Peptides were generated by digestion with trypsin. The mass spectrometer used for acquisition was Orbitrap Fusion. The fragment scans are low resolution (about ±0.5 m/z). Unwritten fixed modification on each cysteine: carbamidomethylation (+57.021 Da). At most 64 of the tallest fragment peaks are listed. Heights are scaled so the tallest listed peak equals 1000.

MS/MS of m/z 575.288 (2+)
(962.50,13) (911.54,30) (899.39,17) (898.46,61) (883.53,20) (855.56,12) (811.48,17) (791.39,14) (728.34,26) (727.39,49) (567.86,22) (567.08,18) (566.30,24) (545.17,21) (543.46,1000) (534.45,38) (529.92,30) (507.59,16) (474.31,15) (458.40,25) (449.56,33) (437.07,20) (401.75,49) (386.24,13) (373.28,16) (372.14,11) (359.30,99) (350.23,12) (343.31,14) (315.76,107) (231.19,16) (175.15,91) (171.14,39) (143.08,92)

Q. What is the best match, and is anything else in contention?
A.
  AVSM(ox)DRDALR - 99%

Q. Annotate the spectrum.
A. y1 (175.15), y3 (359.30), y4 (474.31), y5++ (315.76), b2 (171.14), b7 (791.39), y6-H2O (727.39), a2 (143.08), parent-H2O++ (566.30)

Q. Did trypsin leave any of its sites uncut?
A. It contains 1, located after R6.